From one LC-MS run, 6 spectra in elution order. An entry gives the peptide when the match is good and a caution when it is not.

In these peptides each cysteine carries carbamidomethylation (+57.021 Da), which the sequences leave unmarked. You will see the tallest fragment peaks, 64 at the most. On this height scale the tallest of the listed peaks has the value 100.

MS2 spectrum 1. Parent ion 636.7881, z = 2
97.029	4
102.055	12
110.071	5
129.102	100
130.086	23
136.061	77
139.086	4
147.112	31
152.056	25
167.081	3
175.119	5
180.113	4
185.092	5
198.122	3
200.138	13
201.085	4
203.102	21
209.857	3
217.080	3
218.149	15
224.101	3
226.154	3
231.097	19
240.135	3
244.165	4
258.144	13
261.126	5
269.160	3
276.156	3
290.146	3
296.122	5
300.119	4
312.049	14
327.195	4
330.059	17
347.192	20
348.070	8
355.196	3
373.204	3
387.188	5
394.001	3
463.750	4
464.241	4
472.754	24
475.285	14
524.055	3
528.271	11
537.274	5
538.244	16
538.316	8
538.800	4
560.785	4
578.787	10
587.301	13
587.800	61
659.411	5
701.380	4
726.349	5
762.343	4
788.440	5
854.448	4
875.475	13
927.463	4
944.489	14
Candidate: TES(ph)SEALKAEK
Certainty: 98%
Matched intensity: 52%
Measured neutral mass: 1271.562 Da
Stretches of unproven order: T1-E2, A6-L7
Interpreted peaks: {"102.055": "E immonium", "129.102": "y1-H2O", "130.086": "y1-NH3", "147.112": "y1", "203.102": "a2", "231.097": "b2", "258.144": "y2-H2O", "276.156": "y2", "300.119": "b3-H3PO4", "347.192": "y3", "472.754": "y9-H3PO4²⁺", "475.285": "y4", "537.274": "y10-H3PO4²⁺", "587.800": "precursor-H3PO4²⁺", "659.411": "y6", "788.440": "y7", "875.475": "y8", "944.489": "y9-H3PO4"}

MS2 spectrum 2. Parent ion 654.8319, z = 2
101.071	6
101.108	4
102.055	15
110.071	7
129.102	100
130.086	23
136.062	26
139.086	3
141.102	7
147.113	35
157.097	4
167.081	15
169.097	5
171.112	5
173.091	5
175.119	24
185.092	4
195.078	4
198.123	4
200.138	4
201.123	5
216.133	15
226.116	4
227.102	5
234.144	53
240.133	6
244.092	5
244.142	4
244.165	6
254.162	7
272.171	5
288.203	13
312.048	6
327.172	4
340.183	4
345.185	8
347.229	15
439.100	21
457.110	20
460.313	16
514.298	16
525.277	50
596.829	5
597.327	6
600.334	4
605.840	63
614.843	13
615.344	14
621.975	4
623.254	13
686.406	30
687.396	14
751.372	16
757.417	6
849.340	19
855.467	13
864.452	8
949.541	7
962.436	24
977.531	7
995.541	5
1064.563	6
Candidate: RSTPT(ph)PELISK
Certainty: 90%
Not ruled out: RST(ph)PTPELISK (confidence 10%)
The site of the modification is ambiguous.
Matched intensity: 62%
Measured neutral mass: 1307.649 Da
Stretches of unproven order: R1-S2, P4-T5, P6-E7
Interpreted peaks, taking the likeliest candidate: {"101.108": "K immonium", "102.055": "E immonium", "129.102": "y1-H2O", "130.086": "y1-NH3", "147.113": "y1", "201.123": "int IS", "216.133": "y2-H2O", "227.102": "int PE", "234.144": "y2", "244.142": "b2", "340.183": "int PEL", "345.185": "b3", "347.229": "y3", "460.313": "y4", "525.277": "b5-H3PO4", "605.840": "precursor-H3PO4²⁺", "623.254": "b5", "686.406": "y6", "751.372": "b7-H3PO4", "849.340": "b7", "864.452": "b8-H3PO4", "962.436": "b8", "977.531": "b9-H3PO4", "1064.563": "b10-H3PO4"}

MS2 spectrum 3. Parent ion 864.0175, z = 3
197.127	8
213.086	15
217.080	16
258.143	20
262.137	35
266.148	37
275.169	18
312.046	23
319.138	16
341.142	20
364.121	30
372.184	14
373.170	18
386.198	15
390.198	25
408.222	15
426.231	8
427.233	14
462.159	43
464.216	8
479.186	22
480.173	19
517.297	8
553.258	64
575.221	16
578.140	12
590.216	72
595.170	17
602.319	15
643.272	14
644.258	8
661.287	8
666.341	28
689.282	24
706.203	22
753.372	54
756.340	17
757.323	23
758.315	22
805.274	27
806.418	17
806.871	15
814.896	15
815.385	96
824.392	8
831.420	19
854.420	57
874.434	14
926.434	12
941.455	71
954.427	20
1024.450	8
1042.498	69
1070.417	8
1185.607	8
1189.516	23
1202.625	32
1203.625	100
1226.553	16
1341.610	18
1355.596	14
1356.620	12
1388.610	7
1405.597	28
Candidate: QSS(ph)PDQVS(ph)PVSEM(ox)TSTSLYQDK
Certainty: 65%
Not ruled out: QS(ph)SPDQVS(ph)PVSEM(ox)TSTSLYQDK (confidence 20%)
The site of the modification is ambiguous.
Measured neutral mass: 2589.031 Da
Interpreted peaks, taking the likeliest candidate: {"262.137": "y2", "341.142": "int PDQ", "372.184": "y3-H2O", "373.170": "y3-NH3", "390.198": "y3", "553.258": "y4", "578.140": "b5-NH3", "595.170": "b5", "666.341": "y5", "706.203": "b6-NH3", "753.372": "y6", "805.274": "b7-NH3", "854.420": "y7", "941.455": "y8", "1042.498": "y9", "1341.610": "y12-CH4SO", "1405.597": "y12"}

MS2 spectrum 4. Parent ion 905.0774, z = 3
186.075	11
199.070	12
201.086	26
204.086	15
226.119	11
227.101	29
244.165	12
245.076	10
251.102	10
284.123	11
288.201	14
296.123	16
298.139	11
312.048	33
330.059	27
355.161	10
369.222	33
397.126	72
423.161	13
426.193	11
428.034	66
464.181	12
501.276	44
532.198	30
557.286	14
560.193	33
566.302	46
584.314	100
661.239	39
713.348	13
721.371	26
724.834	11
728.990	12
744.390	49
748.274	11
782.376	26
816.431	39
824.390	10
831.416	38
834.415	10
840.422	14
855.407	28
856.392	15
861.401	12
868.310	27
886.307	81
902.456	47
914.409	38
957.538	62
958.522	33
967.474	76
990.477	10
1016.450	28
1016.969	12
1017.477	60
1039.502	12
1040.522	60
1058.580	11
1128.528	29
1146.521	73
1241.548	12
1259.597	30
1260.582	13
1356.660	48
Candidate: ERSKT(ph)PPSNLS(ph)PIEDASPTEELR
Certainty: 80%
Not ruled out: ERS(ph)KTPPSNLS(ph)PIEDASPTEELR (confidence 10%)
The site of the modification is ambiguous.
Measured neutral mass: 2712.210 Da
Interpreted peaks, taking the likeliest candidate: {"288.201": "y2", "501.276": "b4", "584.314": "b5-H3PO4", "713.348": "y13-H3PO4²⁺", "744.390": "y6", "831.416": "y7", "902.456": "y8", "967.474": "y18-H3PO4²⁺", "1016.450": "y18²⁺", "1017.477": "y9", "1128.528": "y10-H2O", "1146.521": "y10", "1259.597": "y11", "1356.660": "y12"}

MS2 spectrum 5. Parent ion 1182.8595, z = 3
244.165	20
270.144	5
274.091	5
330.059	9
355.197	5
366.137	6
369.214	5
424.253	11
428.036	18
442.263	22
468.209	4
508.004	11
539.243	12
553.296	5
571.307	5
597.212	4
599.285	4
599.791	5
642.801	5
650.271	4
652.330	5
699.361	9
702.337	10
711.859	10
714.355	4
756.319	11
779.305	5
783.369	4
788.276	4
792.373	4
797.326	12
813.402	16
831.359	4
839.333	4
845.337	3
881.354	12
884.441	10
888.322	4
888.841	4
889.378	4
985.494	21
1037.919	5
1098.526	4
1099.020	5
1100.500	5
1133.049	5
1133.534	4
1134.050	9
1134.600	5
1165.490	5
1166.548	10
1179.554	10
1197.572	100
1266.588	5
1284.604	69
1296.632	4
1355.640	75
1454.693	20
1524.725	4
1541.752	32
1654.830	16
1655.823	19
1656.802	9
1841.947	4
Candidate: YPDRS(ph)LS(ph)PDDAESLSVLSVASPDTANQEPTPK
Certainty: 50%
Not ruled out: YPDRS(ph)LSPDDAES(ph)LSVLSVASPDTANQEPTPK (confidence 15%); YPDRSLS(ph)PDDAES(ph)LSVLSVASPDTANQEPTPK (confidence 10%); YPDRS(ph)LSPDDAESLS(ph)VLSVASPDTANQEPTPK (confidence 10%)
The site of the modification is ambiguous.
Measured neutral mass: 3545.557 Da
Interpreted peaks, taking the likeliest candidate: {"244.165": "y2", "355.197": "int VASP", "424.253": "y4-H2O", "442.263": "y4", "553.296": "y5-H2O", "571.307": "y5", "599.285": "y11²⁺", "599.791": "y11²⁺ M+1", "642.801": "y12²⁺", "699.361": "y6", "714.355": "b6-H3PO4", "788.276": "b13-H2O²⁺", "813.402": "y7", "881.354": "b7-H3PO4", "884.441": "y8", "888.322": "b15-H2O²⁺", "888.841": "b15-NH3²⁺", "985.494": "y9", "1037.919": "b18-H2O²⁺", "1100.500": "y10", "1179.554": "y11-H2O", "1197.572": "y11", "1266.588": "y12-H2O", "1284.604": "y12", "1355.640": "y13", "1454.693": "y14", "1524.725": "y15-NH3", "1541.752": "y15", "1654.830": "y16", "1655.823": "y16 M+1"}

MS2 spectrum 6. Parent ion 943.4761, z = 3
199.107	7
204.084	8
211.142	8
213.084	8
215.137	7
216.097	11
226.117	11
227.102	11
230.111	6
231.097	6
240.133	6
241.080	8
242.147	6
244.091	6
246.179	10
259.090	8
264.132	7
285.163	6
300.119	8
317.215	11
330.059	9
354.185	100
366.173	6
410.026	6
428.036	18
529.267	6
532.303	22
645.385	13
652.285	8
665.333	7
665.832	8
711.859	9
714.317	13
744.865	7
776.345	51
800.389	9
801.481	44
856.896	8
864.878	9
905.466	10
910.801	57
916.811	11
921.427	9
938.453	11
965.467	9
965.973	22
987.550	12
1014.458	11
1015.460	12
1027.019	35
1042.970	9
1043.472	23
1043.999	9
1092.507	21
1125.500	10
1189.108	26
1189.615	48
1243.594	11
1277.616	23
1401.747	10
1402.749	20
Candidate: RQS(ph)PARPPGPSTDTEALADGVLSQAVK
Certainty: 90%
Matched intensity: 62%
Measured neutral mass: 2827.406 Da
Stretches of unproven order: R1-Q2, P4-R6, P7-D13, T14-A16, A18-D19, S23-Q24, V26-K27
Interpreted peaks: {"213.084": "int TE-H2O", "216.097": "int SQ", "231.097": "int TE", "244.091": "int ADG", "246.179": "y2", "285.163": "b2", "317.215": "y3", "354.185": "b3-H3PO4", "532.303": "y5", "645.385": "y6", "665.333": "b13-H3PO4²⁺", "665.832": "b13-H3PO4²⁺ M+1", "714.317": "b13²⁺", "776.345": "b6", "801.481": "y8", "864.878": "b16²⁺", "910.801": "precursor-H3PO4³⁺", "921.427": "b17²⁺", "965.467": "b19-H3PO4²⁺", "987.550": "y10", "1014.458": "b19²⁺", "1027.019": "y21²⁺", "1042.970": "b20²⁺", "1092.507": "b21²⁺", "1189.108": "y24²⁺", "1189.615": "y24²⁺ M+1", "1401.747": "y14"}

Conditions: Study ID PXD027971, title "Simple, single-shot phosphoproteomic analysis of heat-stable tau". The study's record names Macaca mulatta and Rattus norvegicus. Conditions of this sample: material: dorsolateral prefrontal cortex; time: 28.6 years of age; age group: aged; extract: heat-stable fraction, TiO2 phosphopeptide enrichment. Digested with trypsin. Data acquired on Q Exactive.